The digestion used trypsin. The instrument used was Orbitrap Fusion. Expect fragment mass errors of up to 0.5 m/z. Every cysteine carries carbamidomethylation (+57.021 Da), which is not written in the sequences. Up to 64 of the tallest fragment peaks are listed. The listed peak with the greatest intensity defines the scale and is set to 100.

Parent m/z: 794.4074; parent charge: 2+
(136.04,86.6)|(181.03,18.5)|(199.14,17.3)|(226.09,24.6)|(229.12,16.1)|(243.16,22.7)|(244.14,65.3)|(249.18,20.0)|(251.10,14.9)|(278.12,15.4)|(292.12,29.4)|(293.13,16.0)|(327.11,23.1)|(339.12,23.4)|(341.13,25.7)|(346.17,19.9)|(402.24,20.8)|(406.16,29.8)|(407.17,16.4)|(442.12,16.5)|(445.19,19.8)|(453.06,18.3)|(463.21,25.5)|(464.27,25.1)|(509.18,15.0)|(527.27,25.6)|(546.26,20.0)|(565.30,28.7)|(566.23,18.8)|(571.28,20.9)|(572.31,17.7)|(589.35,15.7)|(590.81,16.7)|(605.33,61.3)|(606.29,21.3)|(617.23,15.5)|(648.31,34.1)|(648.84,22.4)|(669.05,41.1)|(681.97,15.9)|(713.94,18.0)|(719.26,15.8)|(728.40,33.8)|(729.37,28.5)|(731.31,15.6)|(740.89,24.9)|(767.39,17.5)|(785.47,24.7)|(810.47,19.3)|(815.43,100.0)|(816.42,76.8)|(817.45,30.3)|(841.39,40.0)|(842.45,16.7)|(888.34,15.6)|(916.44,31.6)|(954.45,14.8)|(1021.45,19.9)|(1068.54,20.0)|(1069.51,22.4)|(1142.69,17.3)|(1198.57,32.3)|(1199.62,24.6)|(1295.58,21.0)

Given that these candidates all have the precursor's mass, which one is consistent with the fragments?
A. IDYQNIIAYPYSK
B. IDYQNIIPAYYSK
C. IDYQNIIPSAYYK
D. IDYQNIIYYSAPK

Option D, IDYQNIIYYSAPK. Matching the b and y ions to the spectrum gives 5 for A, 5 for B, 5 for C and 8 for D.

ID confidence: high, 99%
Peaks accounted for: {"244.14": "y2", "402.24": "y4", "565.30": "y5", "728.40": "y6", "841.39": "y7", "954.45": "y8", "1068.54": "y9", "229.12": "b2", "226.09": "y2-H2O", "617.23": "b5-NH3", "785.47": "prec-H2O 2+", "136.04": "immonium Y"}